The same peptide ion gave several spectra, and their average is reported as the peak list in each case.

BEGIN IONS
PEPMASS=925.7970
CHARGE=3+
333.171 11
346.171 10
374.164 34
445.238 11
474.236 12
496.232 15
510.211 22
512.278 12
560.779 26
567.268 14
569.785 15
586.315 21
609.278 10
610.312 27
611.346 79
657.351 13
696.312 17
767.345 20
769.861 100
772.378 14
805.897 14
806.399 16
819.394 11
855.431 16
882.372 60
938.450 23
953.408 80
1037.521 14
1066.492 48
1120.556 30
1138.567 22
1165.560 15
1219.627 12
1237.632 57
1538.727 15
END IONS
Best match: FPPVAVPDDVTVPEFVLADAEAYADK
Match probability: 99%
PTMs: none
Formula: C129H191N27O41
Calculated monoisotopic mass: 2774.3691 Da
Share of listed intensity explained: 79%
Stretches of unproven order: F1-A5, P7-D9, P13-F15, A24-K26
Fragment matches: 333.171 = y3 +ADK | 496.232 = y4 +Y | 567.268 = y5 +A | 696.312 = y6 +E | 767.345 = y7 +A | 882.372 = y8 +D | 953.408 = y9 +A | 1066.492 = y10 +L | 1165.560 = y11 +V | 1538.727 = y14 +PEF | 769.861 = y14++ | 819.394 = y15++ +V | 512.278 = b5 | 611.346 = b6 +V | 938.450 = b9 +PDD | 1037.521 = b10 +V | 1138.567 = b11 +T | 1237.632 = b12 +V | 1120.556 = b11-H2O | 1219.627 = b12-H2O | 374.164 = int. PEF | 586.315 = int. PEFVL | 657.351 = int. PEFVLA

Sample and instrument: Derived from Zea mays. Note that fragmentation was by CID.